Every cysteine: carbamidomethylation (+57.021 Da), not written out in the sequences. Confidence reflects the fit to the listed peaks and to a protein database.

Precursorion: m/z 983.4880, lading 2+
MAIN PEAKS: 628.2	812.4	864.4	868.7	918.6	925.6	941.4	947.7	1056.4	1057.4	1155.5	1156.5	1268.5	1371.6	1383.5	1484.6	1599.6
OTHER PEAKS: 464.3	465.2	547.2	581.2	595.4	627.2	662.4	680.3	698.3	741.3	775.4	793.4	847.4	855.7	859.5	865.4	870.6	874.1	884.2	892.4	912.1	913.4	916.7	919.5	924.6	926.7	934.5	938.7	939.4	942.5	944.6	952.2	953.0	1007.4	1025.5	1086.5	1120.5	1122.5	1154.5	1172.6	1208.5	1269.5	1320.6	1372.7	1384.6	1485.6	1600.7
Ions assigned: 465.2 = y3, 628.2 = y4, 741.3 = y5, 812.4 = y6, 941.4 = y7, 1056.4 = y8, 1155.5 = y9, 1268.5 = y10, 1383.5 = y11, 1484.6 = y12, 1599.6 = y13, 868.7 = y14++, 698.3 = b6, 1025.5 = b9, 1154.5 = b10, 680.3 = b6-H2O, 892.4 = b8-H2O, 1007.4 = b9-H2O, 1208.5 = b11-NH3, 1320.6 = b12-H2O, 942.5 = y7 isotope, 1057.4 = y8 isotope, 1156.5 = y9 isotope, 1269.5 = y10 isotope, 1384.6 = y11 isotope, 1485.6 = y12 isotope, 1600.7 = y13 isotope
Suggested sequence: ETK(+8)DTDIVDEAIYYFK(+8)
Certainty: 0.99
Other contenders: none in contention
Mods: a heavy SILAC label on K3 and a heavy SILAC label on K16; Monoisotopic mass: 1964.9590 Da; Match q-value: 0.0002; Taxon: Homo sapiens; Measured neutral mass: 1964.961 Da; Residues the ladder does not order: E1-T2, Y14-K16

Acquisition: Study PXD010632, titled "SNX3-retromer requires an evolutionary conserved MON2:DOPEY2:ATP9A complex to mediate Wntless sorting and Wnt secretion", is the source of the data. Source organism: Homo sapiens. The sample: strain: RPE-1; material: cell lysate; extract: GFP nanotrap immunoprecipitation; silac channels: GFP (light), GFP-SNX3 (medium), GFP-SNX12 (heavy). Digestion was done with trypsin. Mass spectrometer: LTQ Orbitrap Velos. Fragmentation method: CID. Fragment masses are of low resolution, good to about 0.5 m/z.